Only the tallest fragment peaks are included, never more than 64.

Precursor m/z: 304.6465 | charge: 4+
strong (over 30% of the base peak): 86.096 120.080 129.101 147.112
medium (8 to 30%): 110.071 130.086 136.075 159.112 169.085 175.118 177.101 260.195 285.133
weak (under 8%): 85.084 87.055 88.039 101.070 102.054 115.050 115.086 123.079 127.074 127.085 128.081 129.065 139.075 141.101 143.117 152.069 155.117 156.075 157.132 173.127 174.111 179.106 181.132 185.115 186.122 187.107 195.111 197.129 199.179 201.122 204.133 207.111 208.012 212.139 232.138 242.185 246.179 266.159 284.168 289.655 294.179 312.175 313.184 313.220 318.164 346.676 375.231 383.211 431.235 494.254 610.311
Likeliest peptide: KM[Oxidation]M[Oxidation]TGGFFHK, firm, 99%
Formula: C54H82N14O14S2
Monoisotopic mass: 1214.5576 Da
Error: -0.6 ppm
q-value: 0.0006
Protein match: 4-aminobutyrate aminotransferase, mitochondrial (Abat, P61922)
Location: 358-367
Protein's organism: Mus musculus
Neutral mass: 1214.557 Da
Stretches of unproven order: K1-T4
Peak assignments: 147.112 y1+ | 284.168 y2+ | 431.235 y3+ | 289.655 y4++ | 318.164 y5++ | 346.676 y6++ | 129.101 y1-H2O+ | 130.086 y1-NH3+ | 266.159 y2-H2O+ | 212.139 b2-CH4SO+ | 110.071 H immonium | 120.080 F immonium

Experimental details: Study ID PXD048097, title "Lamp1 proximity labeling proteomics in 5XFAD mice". The biological material was derived from Mus musculus. Experimental condition: treatment: proximity labeling with Lamp1 bait. For digestion, trypsin was used. Fragment spectra were generated by HCD and measured on Q Exactive.